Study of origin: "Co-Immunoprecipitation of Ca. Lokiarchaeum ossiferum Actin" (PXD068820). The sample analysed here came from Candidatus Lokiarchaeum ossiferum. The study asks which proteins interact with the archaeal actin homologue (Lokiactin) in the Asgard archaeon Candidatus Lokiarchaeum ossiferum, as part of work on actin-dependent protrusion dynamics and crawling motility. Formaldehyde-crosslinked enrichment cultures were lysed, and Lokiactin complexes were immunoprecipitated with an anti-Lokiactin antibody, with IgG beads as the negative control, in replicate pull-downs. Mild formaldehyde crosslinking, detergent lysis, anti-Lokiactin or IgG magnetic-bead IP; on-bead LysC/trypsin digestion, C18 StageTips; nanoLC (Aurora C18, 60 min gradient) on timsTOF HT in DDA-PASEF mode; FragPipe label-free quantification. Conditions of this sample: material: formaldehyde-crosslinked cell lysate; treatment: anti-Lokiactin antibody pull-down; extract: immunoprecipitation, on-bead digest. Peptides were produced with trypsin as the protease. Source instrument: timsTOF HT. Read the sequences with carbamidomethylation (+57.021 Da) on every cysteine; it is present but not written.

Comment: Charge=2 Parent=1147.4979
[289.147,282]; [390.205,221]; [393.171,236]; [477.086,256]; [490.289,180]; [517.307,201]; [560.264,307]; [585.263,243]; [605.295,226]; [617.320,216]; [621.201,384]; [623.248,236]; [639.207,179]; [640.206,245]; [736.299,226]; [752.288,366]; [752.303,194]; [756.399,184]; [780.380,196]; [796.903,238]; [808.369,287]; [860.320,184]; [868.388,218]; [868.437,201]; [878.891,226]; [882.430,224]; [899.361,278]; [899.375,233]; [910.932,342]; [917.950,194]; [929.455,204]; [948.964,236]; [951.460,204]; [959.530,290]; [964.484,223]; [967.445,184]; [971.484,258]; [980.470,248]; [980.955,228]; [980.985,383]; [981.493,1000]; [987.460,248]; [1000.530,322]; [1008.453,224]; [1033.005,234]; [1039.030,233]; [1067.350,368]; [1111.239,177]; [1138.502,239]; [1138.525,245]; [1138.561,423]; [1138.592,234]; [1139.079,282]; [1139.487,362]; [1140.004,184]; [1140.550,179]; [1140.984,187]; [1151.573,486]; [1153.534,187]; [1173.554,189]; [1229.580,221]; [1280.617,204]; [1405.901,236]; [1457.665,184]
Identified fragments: 390.21: y3 | 621.20: b5-H2O | 639.21: b5 | 752.29: b6 | 899.36: b7 | 980.96: y16-H2O^2 | 1138.50: p-H2O^2 | 1151.57: y10 | 1280.62: y11
Putative peptide: EGECYLFDEPSSYLDVSQR
Probability correct: 90%
Formula: C99H144N24O37S | Mass error: -1.4 ppm | Explained intensity: 16% | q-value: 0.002 | Observed mass: 2292.981 Da